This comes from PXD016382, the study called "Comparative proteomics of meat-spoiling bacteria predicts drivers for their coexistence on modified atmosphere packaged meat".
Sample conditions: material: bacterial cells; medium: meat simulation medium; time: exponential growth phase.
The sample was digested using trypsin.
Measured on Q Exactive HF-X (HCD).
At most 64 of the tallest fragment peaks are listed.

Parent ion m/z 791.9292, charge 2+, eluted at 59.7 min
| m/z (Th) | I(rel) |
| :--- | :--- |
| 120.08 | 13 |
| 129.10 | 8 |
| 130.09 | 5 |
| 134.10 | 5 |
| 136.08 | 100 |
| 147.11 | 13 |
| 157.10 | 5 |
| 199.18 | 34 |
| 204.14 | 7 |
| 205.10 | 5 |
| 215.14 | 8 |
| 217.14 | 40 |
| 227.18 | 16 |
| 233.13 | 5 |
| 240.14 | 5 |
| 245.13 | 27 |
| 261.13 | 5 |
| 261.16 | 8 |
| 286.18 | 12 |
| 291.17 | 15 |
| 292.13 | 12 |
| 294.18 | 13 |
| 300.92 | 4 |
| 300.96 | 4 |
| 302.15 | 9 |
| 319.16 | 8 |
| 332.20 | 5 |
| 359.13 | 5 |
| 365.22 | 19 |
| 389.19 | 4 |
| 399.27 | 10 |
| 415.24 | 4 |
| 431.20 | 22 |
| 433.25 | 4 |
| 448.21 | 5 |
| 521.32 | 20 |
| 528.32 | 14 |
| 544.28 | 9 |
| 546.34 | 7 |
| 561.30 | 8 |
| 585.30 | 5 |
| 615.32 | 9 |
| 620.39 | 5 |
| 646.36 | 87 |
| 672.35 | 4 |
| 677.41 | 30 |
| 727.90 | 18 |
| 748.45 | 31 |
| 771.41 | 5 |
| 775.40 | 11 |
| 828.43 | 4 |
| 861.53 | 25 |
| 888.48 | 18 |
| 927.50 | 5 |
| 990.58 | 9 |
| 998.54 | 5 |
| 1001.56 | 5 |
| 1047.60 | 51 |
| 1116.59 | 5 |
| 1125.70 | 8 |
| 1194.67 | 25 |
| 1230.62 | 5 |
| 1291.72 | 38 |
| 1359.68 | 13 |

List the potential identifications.
* GAYPFGELAGVGVAFK (secure, 99%)

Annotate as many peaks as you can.
120.08 imm(F), 129.10 y1-H2O+, 130.09 y1-NH3+, 136.08 imm(Y), 147.11 y1+, 157.10 internal GV, 217.14 internal PF-CO, 233.13 internal YP-CO, 245.13 internal PF, 261.13 internal YP, 292.13 b3+, 294.18 y2+, 302.15 internal PFG, 365.22 y3+, 389.19 b4+, 431.20 internal PFGE, 521.32 y5+, 544.28 internal PFGEL, 615.32 internal PFGELA, 646.36 y13++, 677.41 y7+, 727.90 y14++, 748.45 y8+, 861.53 y9+, 990.58 y10+, 1047.60 y11+, 1194.67 y12+, 1291.72 y13+

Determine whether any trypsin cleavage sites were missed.
None present.